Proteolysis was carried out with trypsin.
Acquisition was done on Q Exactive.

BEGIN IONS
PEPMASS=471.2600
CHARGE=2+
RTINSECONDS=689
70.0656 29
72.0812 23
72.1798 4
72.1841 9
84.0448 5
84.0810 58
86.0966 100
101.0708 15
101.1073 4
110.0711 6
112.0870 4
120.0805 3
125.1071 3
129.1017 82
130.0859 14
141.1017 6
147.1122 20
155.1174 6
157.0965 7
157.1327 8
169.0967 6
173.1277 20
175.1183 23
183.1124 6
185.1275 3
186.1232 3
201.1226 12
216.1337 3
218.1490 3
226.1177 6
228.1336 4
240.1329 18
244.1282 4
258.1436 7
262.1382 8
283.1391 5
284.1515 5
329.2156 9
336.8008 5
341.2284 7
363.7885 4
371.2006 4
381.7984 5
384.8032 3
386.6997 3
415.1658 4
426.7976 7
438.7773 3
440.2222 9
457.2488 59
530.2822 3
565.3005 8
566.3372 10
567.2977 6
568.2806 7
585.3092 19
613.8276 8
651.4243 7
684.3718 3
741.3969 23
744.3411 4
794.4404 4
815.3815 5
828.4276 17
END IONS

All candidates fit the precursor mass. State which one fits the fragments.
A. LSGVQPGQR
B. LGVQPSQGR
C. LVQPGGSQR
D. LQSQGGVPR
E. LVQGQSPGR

A, namely LSGVQPGQR.

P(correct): 0.99
Annotated peaks: P immonium 70.0656, V immonium 72.0812, Q-NH3 immonium 84.0448, L/I immonium 86.0966, Q immonium 101.0708, R-NH3 immonium 112.0870, internal-GV-CO 129.1017, internal-GV 157.0965, a2 173.1277, y1 175.1183, b2-H2O 183.1124, b2 201.1226, internal-QP 226.1177, internal-VQ 228.1336, b3-H2O 240.1329, internal-SGV 244.1282, b3 258.1436, internal-QPG 283.1391, y7 2+ 371.2006, y4-NH3 440.2222, y4 457.2488, b6-NH3 565.3005, y5-NH3 568.2806, y5 585.3092, y6 684.3718, y7 741.3969, y8 828.4276